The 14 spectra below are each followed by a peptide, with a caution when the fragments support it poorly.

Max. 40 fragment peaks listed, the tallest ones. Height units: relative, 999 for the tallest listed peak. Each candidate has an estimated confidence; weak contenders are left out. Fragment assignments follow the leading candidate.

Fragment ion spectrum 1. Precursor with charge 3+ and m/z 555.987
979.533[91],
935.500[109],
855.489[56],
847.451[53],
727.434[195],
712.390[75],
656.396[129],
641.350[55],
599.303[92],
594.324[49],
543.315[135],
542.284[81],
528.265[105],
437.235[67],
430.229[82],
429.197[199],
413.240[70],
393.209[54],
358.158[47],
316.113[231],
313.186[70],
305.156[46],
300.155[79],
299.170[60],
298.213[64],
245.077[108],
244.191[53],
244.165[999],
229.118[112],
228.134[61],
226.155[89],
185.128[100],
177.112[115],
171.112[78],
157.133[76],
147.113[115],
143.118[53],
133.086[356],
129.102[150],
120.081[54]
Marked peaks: 147.113 is y1 +K, 244.165 is y2 +P, 430.229 is y4 +AD, 543.315 is y5 +I, 656.396 is y6 +I, 727.434 is y7 +A, 855.489 is y8 +Q, 229.118 is b2 +IN[Deamidated], 358.158 is b3 +E, 429.197 is b4 +A, 542.284 is b5 +I, 641.350 is b6 +V, 712.390 is b7 +A, 129.102 is y1-H2O, 226.155 is y2-H2O, 143.118 is int VA-CO, 157.133 is int AI-CO, 171.112 is int VA, 185.128 is int AI, 228.134 is int VQ, 245.077 is int N[Deamidated]E, 298.213 is int AII, 299.170 is int AVQ, 300.155 is int IAD, 313.186 is int QAI, 316.113 is int N[Deamidated]EA, 413.240 is int EAIV
Suggested sequence: IN[Deamidated]EAIVAVQAIIADPK
Chance of being right: 0.95
Modified residues: deamidation on N2

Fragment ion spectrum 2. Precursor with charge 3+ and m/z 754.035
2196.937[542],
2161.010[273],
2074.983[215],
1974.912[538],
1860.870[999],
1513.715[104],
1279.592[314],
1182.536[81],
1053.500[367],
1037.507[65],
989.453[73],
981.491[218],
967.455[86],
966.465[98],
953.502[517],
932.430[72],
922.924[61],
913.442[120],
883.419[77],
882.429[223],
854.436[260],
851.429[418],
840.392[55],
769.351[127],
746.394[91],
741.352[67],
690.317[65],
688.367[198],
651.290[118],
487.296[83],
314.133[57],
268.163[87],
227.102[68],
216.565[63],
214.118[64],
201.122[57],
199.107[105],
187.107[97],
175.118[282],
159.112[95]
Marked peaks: none
Suggested sequence: no reliable match

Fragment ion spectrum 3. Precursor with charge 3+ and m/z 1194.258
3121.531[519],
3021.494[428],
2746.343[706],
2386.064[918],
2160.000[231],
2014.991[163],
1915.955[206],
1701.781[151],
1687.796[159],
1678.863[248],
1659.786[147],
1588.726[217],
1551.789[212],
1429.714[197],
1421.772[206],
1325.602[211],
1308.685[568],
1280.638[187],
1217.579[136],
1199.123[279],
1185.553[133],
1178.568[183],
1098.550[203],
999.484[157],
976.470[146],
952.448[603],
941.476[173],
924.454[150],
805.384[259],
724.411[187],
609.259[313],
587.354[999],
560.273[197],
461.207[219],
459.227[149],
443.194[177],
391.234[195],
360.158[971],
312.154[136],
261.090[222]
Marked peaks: none
Suggested sequence: unassigned

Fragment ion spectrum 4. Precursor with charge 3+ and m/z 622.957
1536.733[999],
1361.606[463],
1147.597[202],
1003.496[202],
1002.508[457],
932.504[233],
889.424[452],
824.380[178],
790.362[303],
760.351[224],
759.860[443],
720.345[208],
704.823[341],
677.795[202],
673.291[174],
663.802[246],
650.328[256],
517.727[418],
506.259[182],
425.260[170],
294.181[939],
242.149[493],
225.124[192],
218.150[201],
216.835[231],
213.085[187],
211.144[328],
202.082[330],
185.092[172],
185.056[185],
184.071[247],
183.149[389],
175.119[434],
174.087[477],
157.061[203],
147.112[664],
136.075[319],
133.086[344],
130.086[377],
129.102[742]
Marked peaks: 147.112 is y1 +K, 294.181 is y2 +F, 506.259 is y4 +PD, 663.802 is y11^2+, 720.345 is y12^2+ +L, 1536.733 is y13 +P, 202.082 is b2 +NS, 1361.606 is b12, 129.102 is y1-H2O, 130.086 is y1-NH3, 759.860 is y13-H2O^2+, 760.351 is y13-NH3^2+, 824.380 is y14-H2O^2+, 184.071 is b2-H2O, 185.056 is b2-NH3, 174.087 is a2, 183.149 is int PL-CO, 185.092 is int PD-CO, 211.144 is int PL, 213.085 is int PD
Suggested sequence: NSEPLINLDVNNPDFK with a calcium ion in place of two protons (+37.947 Da); the site is not settled
Chance of being right: 0.40

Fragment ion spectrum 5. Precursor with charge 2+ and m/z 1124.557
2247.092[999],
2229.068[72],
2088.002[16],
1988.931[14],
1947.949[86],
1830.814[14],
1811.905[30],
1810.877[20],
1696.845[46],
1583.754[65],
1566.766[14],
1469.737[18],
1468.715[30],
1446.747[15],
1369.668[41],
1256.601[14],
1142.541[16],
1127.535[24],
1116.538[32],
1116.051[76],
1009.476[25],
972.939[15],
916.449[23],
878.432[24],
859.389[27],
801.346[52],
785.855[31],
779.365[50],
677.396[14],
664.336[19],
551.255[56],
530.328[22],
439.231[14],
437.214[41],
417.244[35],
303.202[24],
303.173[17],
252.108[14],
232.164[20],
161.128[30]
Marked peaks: 1696.845 is y15, 1810.877 is y16 +N, 1947.949 is y17 +H, 437.214 is b4, 551.255 is b5 +N, 664.336 is b6 +I, 1583.754 is b14, 2247.092 is precursor
Suggested sequence: LGEHNIYEIEGAEQFIDAAK with an M+1 precursor
Chance of being right: 0.85
Modified residues: none

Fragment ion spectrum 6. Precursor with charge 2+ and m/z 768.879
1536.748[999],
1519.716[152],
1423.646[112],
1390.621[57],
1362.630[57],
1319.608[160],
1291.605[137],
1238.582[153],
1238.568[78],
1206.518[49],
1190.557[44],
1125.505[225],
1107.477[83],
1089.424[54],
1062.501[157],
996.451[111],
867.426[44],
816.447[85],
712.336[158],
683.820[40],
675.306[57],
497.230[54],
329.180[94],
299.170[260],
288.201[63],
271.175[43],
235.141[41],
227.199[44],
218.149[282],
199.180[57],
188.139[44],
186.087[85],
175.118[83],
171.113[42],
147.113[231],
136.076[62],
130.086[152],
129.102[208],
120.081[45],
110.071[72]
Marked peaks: 147.113 is y1 +K, 218.149 is y2 +A, 867.426 is y7, 996.451 is y8 +E, 1125.505 is y9 +E, 1238.582 is y10 +L, 683.820 is y11^2+ +Q, 1423.646 is y12 +G, 712.336 is y12^2+, 171.113 is b2 +IG, 299.170 is b3 +Q, 1062.501 is b9, 1190.557 is b10 +Q, 1319.608 is b11 +E, 1390.621 is b12 +A, 129.102 is y1-H2O, 130.086 is y1-NH3, 329.180 is y3-H2O, 1107.477 is y9-H2O, 675.306 is y11-NH3^2+, 271.175 is a3, 1291.605 is a11, 1536.748 is precursor, 186.087 is int GQ
Suggested sequence: IGQLEEQLEQEAK + a sodium ion in place of a proton (+21.982 Da) (site open)
Chance of being right: 0.90
Taxon: Rattus norvegicus

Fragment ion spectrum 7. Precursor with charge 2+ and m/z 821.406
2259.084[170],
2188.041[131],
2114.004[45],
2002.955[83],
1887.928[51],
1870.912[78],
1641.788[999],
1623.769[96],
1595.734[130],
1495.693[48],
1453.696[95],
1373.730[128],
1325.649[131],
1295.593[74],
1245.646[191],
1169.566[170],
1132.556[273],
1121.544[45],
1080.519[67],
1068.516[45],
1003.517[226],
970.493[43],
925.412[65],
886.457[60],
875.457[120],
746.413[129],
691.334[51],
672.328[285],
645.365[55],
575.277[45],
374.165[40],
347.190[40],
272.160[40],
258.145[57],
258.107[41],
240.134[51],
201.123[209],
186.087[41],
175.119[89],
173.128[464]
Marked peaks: 347.190 is y3 +AEK, 1068.516 is y9, 1169.566 is y10 +T, 1325.649 is y12 +GV, 1453.696 is y13 +Q, 374.165 is b4, 925.412 is b9, 1295.593 is b12 +LQE, 1495.693 is b14 +AE, 258.145 is y2-H2O, 1641.788 is precursor
Suggested sequence: STQGVTLTDLQEAEK, carrying a sodium ion in place of a proton (+21.982 Da) at an undetermined site
Chance of being right: 0.40

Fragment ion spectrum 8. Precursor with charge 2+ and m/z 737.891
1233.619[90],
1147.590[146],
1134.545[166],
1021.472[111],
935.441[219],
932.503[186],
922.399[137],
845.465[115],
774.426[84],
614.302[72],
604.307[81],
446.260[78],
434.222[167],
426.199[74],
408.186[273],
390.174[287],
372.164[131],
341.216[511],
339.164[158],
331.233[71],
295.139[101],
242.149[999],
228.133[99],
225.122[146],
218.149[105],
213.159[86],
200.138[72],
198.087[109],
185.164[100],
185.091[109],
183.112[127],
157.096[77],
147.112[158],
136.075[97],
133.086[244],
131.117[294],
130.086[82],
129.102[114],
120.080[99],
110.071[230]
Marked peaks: 390.174 is y3 +HSF, 604.307 is y5 +TL, 922.399 is y8 +C[Carbamidomethyl]SA, 1021.472 is y9 +V, 1134.545 is y10 +I, 1233.619 is y11 +V, 242.149 is b2 +LQ, 341.216 is b3 +V, 372.164 is y3-H2O, 225.122 is b2-NH3, 185.164 is int VI-CO, 200.138 is int QV-CO, 213.159 is int VI, 228.133 is int QV, 110.071 is immonium H, 120.080 is immonium F
Suggested sequence: LQVIVC[Carbamidomethyl]SATLHSF
Chance of being right: 0.99
Modified residues: carbamidomethylation on C6 | Taxon: Rattus norvegicus

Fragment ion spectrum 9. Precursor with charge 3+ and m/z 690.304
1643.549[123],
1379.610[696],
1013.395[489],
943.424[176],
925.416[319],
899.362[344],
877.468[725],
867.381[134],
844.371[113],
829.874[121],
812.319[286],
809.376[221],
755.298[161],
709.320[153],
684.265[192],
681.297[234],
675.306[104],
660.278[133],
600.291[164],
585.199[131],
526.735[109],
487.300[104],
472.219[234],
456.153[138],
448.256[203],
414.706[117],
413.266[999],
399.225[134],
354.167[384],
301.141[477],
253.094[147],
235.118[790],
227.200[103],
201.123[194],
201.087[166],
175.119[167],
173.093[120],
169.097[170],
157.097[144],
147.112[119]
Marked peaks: 585.199 is y5, 684.265 is y6 +V, 755.298 is y7 +A, 812.319 is y8 +G, 899.362 is y9 +S, 1013.395 is y10 +N, 235.118 is b2 +HP, 600.291 is b5 +HDI, 414.706 is b7^2+ +ID, 943.424 is b8 +D, 472.219 is b8^2+, 354.167 is b3-H2O, 925.416 is b8-H2O, 809.376 is b15-H2O^2+
Suggested sequence: HPHDIIDDINSGAVEC[Carbamidomethyl]PAS + a sodium ion in place of a proton (+21.982 Da) (site open)
Chance of being right: 0.90

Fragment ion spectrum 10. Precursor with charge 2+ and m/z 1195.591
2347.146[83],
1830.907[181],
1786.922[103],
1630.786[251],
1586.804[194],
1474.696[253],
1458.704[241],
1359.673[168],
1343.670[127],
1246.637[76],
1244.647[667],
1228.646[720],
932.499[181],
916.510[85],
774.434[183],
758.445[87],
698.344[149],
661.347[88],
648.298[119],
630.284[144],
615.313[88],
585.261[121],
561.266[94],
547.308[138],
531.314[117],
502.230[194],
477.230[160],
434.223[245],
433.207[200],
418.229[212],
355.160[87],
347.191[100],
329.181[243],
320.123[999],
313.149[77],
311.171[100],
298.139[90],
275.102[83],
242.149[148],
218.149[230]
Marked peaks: 477.230 is y4, 661.347 is y6 +AI, 774.434 is y7 +L, 1586.804 is y14, 313.149 is b4
Suggested sequence: GSPAEFSQLQVDDEILAIN[Deamidated]NTK
Chance of being right: 0.35
Other contenders: GSPAEFSQLQVDDEILAINN[Deamidated]TK, probability 0.25
Same sequence; the site is what is uncertain.

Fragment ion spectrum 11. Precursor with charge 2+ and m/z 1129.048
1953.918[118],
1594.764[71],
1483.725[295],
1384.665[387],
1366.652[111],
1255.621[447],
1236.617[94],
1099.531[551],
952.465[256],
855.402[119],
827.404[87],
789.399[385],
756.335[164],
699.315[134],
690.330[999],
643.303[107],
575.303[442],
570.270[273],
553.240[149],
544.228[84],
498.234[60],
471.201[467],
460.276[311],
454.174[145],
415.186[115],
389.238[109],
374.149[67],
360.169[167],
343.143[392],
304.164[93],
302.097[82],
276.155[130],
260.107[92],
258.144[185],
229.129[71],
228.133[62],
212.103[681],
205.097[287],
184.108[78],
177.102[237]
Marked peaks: 276.155 is y2 +EK, 389.238 is y3 +L, 460.276 is y4 +A, 575.303 is y5 +D, 690.330 is y6 +N[Deamidated], 789.399 is y7 +V, 952.465 is y8 +Y, 1099.531 is y9 +F, 1255.621 is y11 +GV, 1384.665 is y12 +E, 1483.725 is y13 +V, 1953.918 is y17, 205.097 is b2 +GF, 304.164 is b3 +V, 258.144 is y2-H2O, 1366.652 is y12-H2O, 1594.764 is y14-NH3, 498.234 is b5-NH3, 177.102 is a2, 184.108 is int PN-CO, 212.103 is int PN, 228.133 is int QV, 260.107 is int MQ, 302.097 is int N[Deamidated]DA, 343.143 is int PNM, 374.149 is int NMQ, 471.201 is int PNMQ, 570.270 is int PNMQV, 699.315 is int PNMQVE
Suggested sequence: GFVPNMQVEGVFYVN[Deamidated]DALEK
Chance of being right: 0.99
Modified residues: deamidation on N15 | Taxon: Rattus norvegicus

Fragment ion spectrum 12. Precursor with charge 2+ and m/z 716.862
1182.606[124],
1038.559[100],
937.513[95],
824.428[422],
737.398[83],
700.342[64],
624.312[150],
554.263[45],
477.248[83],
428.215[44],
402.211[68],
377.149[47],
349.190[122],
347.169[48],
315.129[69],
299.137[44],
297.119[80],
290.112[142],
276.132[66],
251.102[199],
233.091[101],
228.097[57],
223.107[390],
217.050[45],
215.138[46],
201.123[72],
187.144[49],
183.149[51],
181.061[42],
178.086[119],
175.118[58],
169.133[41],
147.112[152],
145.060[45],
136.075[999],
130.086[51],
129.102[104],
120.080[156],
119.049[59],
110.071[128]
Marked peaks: 147.112 is y1 +K, 349.190 is y3 +AM, 477.248 is y4 +Q, 624.312 is y5 +F, 737.398 is y6 +L, 824.428 is y7 +S, 937.513 is y8 +I, 1038.559 is y9 +T, 1182.606 is y11 +GS, 251.102 is b2 +YS, 129.102 is y1-H2O, 130.086 is y1-NH3, 233.091 is b2-H2O, 290.112 is b3-H2O, 377.149 is b4-H2O, 223.107 is a2, 145.060 is int SG, 187.144 is int TI-CO, 201.123 is int IS, 215.138 is int TI, 276.132 is int FQ, 347.169 is int FQA, 120.080 is immonium F, 136.075 is immonium Y
Suggested sequence: YSGSTISLFQAMK
Chance of being right: 0.99
Modified residues: none

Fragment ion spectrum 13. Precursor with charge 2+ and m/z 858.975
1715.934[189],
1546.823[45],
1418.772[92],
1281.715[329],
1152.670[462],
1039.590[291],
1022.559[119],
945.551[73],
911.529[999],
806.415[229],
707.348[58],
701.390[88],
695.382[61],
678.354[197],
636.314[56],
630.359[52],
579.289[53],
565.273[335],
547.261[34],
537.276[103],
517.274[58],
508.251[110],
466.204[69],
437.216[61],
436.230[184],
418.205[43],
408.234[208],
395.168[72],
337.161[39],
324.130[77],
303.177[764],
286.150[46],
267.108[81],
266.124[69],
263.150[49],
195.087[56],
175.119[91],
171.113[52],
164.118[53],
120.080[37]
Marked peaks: 175.119 is y1 +R, 303.177 is y2 +Q, 418.205 is y3 +D, 517.274 is y4 +V, 630.359 is y5 +I, 701.390 is y6 +A, 911.529 is y8 +PL, 1039.590 is y9 +Q, 1152.670 is y10 +L, 1281.715 is y11 +E, 1418.772 is y12 +H, 1546.823 is y14 +AG, 171.113 is b2 +VA, 436.230 is b5 +AGH, 565.273 is b6 +E, 678.354 is b7 +L, 806.415 is b8 +Q, 286.150 is y2-NH3, 1022.559 is y9-NH3, 547.261 is b6-H2O, 408.234 is a5, 537.276 is a6, 195.087 is int GH, 266.124 is int AGH, 267.108 is int HE, 324.130 is int GHE, 337.161 is int AAGH, 395.168 is int AGHE, 437.216 is int GHEL, 508.251 is int HELQ
Suggested sequence: VAAGHELQPLAIVDQR
Chance of being right: 0.99
Modified residues: none | Taxon: Rattus norvegicus

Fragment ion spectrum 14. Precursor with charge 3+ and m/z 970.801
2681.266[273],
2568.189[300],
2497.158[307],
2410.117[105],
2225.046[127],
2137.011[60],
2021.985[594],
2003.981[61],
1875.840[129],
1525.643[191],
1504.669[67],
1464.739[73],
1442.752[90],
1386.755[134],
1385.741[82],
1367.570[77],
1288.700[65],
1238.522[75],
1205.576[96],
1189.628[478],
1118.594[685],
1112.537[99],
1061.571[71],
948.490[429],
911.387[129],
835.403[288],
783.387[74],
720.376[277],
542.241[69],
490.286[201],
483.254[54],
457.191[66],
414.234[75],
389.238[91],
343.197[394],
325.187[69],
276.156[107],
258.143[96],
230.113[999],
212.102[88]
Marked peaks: 276.156 is y2 +EK, 389.238 is y3 +L, 490.286 is y4 +T, 720.376 is y6 +TE, 835.403 is y7 +D, 948.490 is y8 +L, 1061.571 is y9 +I, 1118.594 is y10 +G, 1189.628 is y11 +A, 1288.700 is y12 +V, 1385.741 is y13 +P, 2021.985 is y19, 2137.011 is y20 +D, 2410.117 is y22 +WS, 1205.576 is y22^2+, 2497.158 is y23 +S, 2568.189 is y24 +A, 2681.266 is y25 +L, 230.113 is b2 +TQ, 343.197 is b3 +L, 414.234 is b4 +A, 1367.570 is b12, 1525.643 is b14 +TG, 258.143 is y2-H2O, 2003.981 is y19-H2O, 212.102 is b2-H2O, 325.187 is b3-H2O, 483.254 is b5-H2O, 1386.755 is y13 isotope
Suggested sequence: TQLASWSDPTEETGPVAGILDTETLEK and a sodium ion in place of a proton (+21.982 Da), position not fixed by the fragments
Chance of being right: 0.90
Taxon: Rattus norvegicus

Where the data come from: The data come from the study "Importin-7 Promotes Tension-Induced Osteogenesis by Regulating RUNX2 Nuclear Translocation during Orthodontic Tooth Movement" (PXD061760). The origin of the sample is Rattus norvegicus. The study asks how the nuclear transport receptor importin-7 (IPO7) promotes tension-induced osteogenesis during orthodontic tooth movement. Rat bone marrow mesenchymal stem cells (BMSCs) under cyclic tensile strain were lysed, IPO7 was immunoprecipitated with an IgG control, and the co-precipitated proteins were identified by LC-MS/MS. Protease: trypsin. These spectra were measured on Q Exactive. Where isotope peaks gave a fragment's charge, it was converted to its singly charged m/z.